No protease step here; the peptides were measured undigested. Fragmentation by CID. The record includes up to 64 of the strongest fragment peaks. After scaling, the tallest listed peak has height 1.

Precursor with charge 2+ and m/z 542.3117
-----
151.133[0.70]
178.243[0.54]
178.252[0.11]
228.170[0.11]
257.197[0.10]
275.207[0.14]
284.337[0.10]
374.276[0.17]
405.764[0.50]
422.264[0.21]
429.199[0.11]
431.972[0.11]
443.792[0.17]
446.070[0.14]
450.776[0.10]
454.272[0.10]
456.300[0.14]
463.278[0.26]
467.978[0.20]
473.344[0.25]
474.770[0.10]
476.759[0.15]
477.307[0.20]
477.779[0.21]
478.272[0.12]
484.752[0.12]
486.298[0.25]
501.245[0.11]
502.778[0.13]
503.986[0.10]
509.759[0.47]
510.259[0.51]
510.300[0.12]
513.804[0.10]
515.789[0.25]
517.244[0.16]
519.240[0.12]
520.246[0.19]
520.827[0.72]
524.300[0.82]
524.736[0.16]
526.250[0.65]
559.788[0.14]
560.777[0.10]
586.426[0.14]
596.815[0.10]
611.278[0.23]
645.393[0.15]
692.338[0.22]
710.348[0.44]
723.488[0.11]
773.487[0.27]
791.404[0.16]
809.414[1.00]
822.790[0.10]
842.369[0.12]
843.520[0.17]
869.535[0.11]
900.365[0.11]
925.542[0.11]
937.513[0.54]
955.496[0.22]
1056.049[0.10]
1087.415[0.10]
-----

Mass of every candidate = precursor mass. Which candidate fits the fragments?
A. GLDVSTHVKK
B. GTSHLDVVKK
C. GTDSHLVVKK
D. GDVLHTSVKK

Answer: C, GTDSHLVVKK.

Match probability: 99%
Labelled peaks:
257.20	y2-H2O
275.21	y2
374.28	y3
405.76	y7(2+)
454.27	y8-H2O(2+)
463.28	y8(2+)
473.34	y4
513.80	y9(2+)
586.43	y5
611.28	b6
692.34	b7-H2O
710.35	b7
723.49	y6
791.40	b8-H2O
809.41	b8
925.54	y8
937.51	b9